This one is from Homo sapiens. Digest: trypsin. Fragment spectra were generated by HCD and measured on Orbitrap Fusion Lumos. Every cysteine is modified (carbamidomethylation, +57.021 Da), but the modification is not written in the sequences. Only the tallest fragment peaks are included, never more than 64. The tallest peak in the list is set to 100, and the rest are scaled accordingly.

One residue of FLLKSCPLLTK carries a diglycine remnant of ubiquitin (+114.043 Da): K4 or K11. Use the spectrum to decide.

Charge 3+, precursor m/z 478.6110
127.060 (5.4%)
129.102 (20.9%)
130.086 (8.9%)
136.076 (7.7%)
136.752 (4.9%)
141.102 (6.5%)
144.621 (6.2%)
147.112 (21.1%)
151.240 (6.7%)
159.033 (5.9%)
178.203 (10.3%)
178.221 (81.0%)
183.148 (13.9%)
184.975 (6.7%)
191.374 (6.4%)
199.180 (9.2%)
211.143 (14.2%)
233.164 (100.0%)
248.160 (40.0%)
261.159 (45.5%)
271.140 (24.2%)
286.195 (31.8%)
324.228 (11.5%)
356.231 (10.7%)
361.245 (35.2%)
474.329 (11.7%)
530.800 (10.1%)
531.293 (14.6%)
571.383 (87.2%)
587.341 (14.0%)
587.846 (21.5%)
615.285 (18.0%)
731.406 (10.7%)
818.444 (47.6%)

Placement on K4 fits y2 at 248.160, y5 at 571.383 and y7 at 818.444; placement on K11 does not. The modification is located at K4, i.e. FLLK(gg)SCPLLTK.

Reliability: 99%
Marked peaks:
y1 147.11
y2 248.16
y3 361.25
y4 474.33
y5 571.38
y5++ 286.20
y6 731.41
y7 818.44
y8++ 530.80
y9++ 587.34
b2 261.16
y1-H2O 129.10
y1-NH3 130.09
b3-H2O 356.23
a2 233.16
internal PL-CO 183.15
internal PL 211.14
internal PLL 324.23